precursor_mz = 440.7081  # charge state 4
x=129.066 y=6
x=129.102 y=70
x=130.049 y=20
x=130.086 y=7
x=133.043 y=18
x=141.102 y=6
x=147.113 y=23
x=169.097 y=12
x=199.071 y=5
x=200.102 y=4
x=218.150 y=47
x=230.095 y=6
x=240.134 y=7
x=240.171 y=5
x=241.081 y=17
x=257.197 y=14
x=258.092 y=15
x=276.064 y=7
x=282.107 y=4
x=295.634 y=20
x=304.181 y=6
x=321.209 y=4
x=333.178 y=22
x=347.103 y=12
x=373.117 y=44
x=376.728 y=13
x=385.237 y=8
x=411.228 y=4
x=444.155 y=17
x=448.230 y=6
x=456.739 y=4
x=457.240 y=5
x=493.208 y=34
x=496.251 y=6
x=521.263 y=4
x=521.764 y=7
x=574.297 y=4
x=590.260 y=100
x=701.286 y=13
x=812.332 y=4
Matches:
1) KKPAAQQC[Carbamidomethyl]EEPC[Carbamidomethyl]DAK, 99%
Formula: C71H118N22O26S2 | Calculated mass: 1758.8029 Da | Precursor mass error: +0.2 ppm | Share of listed intensity explained: 86% | Bond coverage: 9 of 14 | Measured neutral mass: 1758.803 Da
Ion assignments: 129.102: b2 2+; 130.086: y1-NH3; 133.043: immonium C(cam); 141.102: internal PA-CO; 147.113: y1; 169.097: internal PA; 200.102: internal AQ; 218.150: y2; 230.095: internal PC[Carbamidomethyl]-CO; 240.134: internal PAA; 240.171: b2-NH3; 257.197: b2; 258.092: internal PC[Carbamidomethyl]; 276.064: internal C[Carbamidomethyl]D; 295.634: y5 2+; 304.181: b6-NH3 2+; 333.178: y3; 347.103: internal C[Carbamidomethyl]DA; 373.117: internal PC[Carbamidomethyl]D; 376.728: b7 2+; 444.155: internal PC[Carbamidomethyl]DA; 448.230: b8-NH3 2+; 456.739: b8 2+; 493.208: y4; 496.251: internal PAAQQ; 521.263: b9 2+; 590.260: y5; 701.286: y6-H2O

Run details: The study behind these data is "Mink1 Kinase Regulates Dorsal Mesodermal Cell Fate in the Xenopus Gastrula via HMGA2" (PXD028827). Sample organism: Xenopus tropicalis. The sample: material: whole embryo lysate, soluble fraction; genotype: wild type; treatment: uninjected control; time: stage 11.5. Mass spectrometer: LTQ Orbitrap Elite.